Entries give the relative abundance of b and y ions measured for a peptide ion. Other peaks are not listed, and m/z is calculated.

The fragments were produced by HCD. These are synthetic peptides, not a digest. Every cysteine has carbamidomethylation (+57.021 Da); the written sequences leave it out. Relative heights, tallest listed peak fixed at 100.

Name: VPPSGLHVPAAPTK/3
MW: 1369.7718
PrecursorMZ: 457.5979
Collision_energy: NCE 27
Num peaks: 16
147.113 11 y1
197.128 41 b2
292.674 32 y6²⁺
344.692 19 b7²⁺
345.213 16 y3
416.250 5 y4
487.287 7 y5
495.790 5 y10²⁺
539.306 10 y11²⁺
584.340 74 y6
587.833 100 y12²⁺
636.359 24 y13²⁺
683.409 10 y7
688.378 17 b7
820.468 8 y8
1077.605 4 y11

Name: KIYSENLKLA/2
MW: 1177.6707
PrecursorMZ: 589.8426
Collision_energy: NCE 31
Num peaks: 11
203.139 31 y2
242.186 32 b2
331.234 26 y3
405.250 9 b3
545.319 29 b9²⁺
621.324 9 b5
735.367 32 b6
848.451 100 b7
937.499 76 y8
976.546 34 b8
1050.583 20 y9

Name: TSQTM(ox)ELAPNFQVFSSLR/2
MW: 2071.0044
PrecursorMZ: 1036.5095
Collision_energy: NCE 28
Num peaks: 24
175.119 4 y1
288.203 2 y2
317.146 1 b3
375.235 4 y3
418.193 4 b4
462.267 8 y4
565.229 3 b5
597.817 1 y10²⁺
609.336 12 y5
694.271 6 b6
708.404 5 y6
807.355 8 b7
836.462 5 y7
878.392 16 b8
942.470 1 y16²⁺
983.531 3 y8
1097.574 2 y9
1194.627 100 y10
1236.557 1 b11
1265.664 37 y11
1378.748 9 y12
1507.790 5 y13
1654.826 1 y14
1755.873 1 y15

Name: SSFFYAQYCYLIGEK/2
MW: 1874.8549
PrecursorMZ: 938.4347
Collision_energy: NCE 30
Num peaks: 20
147.113 16 y1
175.071 7 b2
276.155 2 y2
322.140 66 b3
333.177 72 y3
446.261 43 y4
469.208 28 b4
559.345 26 y5
632.271 8 b5
703.309 5 b6
704.334 2 y11²⁺
722.408 23 y6
831.367 2 b7
882.439 45 y7
994.430 3 b8
1045.502 79 y8
1173.561 51 y9
1244.598 100 y10
1407.661 57 y11
1554.730 13 y12